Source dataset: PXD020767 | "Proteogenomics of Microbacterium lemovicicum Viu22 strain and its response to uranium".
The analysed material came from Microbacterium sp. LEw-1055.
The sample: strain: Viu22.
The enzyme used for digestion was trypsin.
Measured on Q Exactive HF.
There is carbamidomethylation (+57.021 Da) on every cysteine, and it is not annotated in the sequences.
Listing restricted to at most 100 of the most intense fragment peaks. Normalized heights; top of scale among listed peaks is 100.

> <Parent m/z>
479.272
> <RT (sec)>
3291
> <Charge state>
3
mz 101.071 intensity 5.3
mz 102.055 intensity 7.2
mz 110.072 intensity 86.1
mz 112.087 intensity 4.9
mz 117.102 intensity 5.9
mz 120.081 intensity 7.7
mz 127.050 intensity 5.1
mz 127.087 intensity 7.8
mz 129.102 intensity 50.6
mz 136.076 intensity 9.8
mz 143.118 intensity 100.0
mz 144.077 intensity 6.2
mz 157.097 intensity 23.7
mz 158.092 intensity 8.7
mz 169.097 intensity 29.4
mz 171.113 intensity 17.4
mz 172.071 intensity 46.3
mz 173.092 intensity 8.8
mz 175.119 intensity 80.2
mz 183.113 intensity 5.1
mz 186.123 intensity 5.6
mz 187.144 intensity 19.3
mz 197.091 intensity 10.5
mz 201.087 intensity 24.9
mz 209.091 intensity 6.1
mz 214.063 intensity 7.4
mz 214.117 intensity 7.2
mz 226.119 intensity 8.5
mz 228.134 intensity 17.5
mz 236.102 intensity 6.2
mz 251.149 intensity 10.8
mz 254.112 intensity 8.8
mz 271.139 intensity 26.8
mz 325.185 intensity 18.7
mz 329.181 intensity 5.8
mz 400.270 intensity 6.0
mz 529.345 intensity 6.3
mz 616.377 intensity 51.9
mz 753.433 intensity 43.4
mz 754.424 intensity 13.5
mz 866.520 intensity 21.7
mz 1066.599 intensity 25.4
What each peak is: 175.119 y(1)+ +R; 529.345 y(4)+ +QLL; 616.377 y(5)+ +S; 753.433 y(6)+ +H; 866.520 y(7)+ +L; 1066.599 y(9)+ +AE; 214.117 b(2)+ +VN; 271.139 b(3)+ +G; 158.092 y(1)-NH3+; 197.091 b(2)-NH3+; 254.112 b(3)-NH3+; 186.123 a(2)+; 129.102 internal-GV-CO; 143.118 internal-VA-CO; 144.077 internal-NG-CO; 157.097 internal-GV; 171.113 internal-VA; 172.071 internal-NG; 173.092 internal-AE-CO; 201.087 internal-AE; 228.134 internal-GVA; 251.149 internal-LH; 329.181 internal-SQL; 101.071 imm(Q); 102.055 imm(E); 110.072 imm(H); 112.087 imm(R-NH3)
First choice: VNGVAELHSQLLR 99%
Calculated monoisotopic mass: 1434.7943 Da
Share of listed intensity explained: 82%
Cleavages seen: 8 of 12
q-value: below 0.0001
Observed mass: 1434.794 Da